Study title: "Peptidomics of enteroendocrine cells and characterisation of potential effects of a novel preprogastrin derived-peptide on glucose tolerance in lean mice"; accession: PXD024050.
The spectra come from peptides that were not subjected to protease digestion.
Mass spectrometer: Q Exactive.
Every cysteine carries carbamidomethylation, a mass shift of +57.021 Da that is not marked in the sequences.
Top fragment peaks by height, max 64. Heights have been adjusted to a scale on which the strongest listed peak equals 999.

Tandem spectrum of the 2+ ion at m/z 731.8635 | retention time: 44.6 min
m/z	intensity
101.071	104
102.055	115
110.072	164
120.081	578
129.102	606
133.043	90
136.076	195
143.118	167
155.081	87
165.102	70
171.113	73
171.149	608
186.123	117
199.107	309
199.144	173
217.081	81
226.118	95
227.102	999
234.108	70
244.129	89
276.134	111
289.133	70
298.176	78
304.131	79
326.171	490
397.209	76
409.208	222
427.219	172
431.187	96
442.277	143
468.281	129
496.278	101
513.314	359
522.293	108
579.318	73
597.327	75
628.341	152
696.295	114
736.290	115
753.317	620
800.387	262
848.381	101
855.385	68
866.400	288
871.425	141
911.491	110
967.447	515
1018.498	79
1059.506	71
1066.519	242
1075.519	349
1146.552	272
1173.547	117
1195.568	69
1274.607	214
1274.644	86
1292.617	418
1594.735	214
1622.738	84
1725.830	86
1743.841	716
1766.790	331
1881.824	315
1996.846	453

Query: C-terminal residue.
T = threonine.

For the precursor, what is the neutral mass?
1461.712 Da, obtained as 2 × (m/z − 1.00728).

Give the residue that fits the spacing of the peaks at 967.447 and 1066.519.
Gap 99.072: valine (V), residue mass 99.068.

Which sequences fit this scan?
GLPEVTIGKCSSNT
Probability: 99%

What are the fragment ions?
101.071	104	?
102.055	115	y1-H2O
110.072	164	?
120.081	578	?
129.102	606	?
133.043	90	imm(C(cam))
136.076	195	?
143.118	167	a2
155.081	87	?
165.102	70	?
171.113	73	b2
171.149	608	?
186.123	117	?
199.107	309	?
199.144	173	?
217.081	81	y2-NH3
226.118	95	?
227.102	999	?
234.108	70	y2
244.129	89	?
276.134	111	?
289.133	70	?
298.176	78	?
304.131	79	?
326.171	490	internal PEV
397.209	76	b4
409.208	222	?
427.219	172	internal PEVT
431.187	96	?
442.277	143	?
468.281	129	a5
496.278	101	b5
513.314	359	?
522.293	108	?
579.318	73	b6-H2O
597.327	75	b6
628.341	152	?
696.295	114	y6
736.290	115	y7-NH3
753.317	620	y7
800.387	262	?
848.381	101	y8-H2O
855.385	68	?
866.400	288	y8
871.425	141	?
911.491	110	?
967.447	515	y9
1018.498	79	?
1059.506	71	?
1066.519	242	y10
1075.519	349	?
1146.552	272	?
1173.547	117	?
1195.568	69	y11
1274.607	214	y12-H2O
1274.644	86	?
1292.617	418	y12
1594.735	214	?
1622.738	84	?
1725.830	86	?
1743.841	716	?
1766.790	331	?
1881.824	315	?
1996.846	453	?

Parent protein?
BPI fold-containing family A member 2 (Bpifa2, P07743), residues 152 to 165.

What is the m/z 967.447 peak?
It is y9 at m/z 967.447: the last 9 residues (TIGKCSSNT), charge 1+.

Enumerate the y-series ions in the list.
y2, y6, y7, y8, y9, y10, y11 and y12.

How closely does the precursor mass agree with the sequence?
Error in ppm: -0.6 (calculated m/z 731.8639).